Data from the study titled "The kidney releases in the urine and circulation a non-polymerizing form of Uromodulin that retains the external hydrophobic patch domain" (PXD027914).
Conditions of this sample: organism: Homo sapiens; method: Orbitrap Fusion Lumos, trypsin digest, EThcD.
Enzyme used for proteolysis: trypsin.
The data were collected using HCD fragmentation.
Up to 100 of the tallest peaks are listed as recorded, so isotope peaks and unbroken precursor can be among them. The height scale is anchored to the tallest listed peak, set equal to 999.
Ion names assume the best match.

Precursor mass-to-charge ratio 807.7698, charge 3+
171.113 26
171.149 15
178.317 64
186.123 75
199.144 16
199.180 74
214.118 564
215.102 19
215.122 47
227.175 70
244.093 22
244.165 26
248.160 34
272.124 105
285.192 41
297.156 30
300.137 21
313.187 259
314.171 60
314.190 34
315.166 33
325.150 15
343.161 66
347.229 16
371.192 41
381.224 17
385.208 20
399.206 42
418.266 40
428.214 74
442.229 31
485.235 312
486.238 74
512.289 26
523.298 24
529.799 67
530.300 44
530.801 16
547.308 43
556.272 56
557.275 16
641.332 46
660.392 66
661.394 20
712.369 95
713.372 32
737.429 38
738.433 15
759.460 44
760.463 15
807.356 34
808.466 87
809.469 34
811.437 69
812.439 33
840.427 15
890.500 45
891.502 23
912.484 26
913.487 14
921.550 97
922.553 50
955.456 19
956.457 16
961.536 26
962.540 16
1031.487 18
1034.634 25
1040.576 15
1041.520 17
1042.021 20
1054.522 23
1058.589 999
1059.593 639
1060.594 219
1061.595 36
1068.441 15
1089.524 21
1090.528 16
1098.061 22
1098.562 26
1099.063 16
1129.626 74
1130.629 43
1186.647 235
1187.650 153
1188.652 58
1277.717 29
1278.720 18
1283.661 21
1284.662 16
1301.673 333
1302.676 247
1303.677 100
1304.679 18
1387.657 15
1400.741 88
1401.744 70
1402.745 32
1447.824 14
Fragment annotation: 199.180 -> a2; 227.175 -> b2; 244.165 -> y2; 381.224 -> y3; 523.298 -> y5; 737.429 -> y7; 738.433 -> y7 isotope; 921.550 -> y9; 922.553 -> y9 isotope; 1031.487 -> b10; 1034.634 -> y10; 1041.520 -> y20 2+; 1042.021 -> y20 2+ isotope; 1098.061 -> y21 2+; 1098.562 -> y21 2+ isotope; 1099.063 -> y21 2+ 2nd isotope; 1277.717 -> y12; 1278.720 -> y12 isotope; 1387.657 -> b13; 1447.824 -> y14
ID: ILLDDTTSDGLDQIIATLAAHPK (prob. 0.90)
Mods: none
Mass error: +3.2 ppm
Explained intensity: 9%
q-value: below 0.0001
Measured neutral mass: 2420.288 Da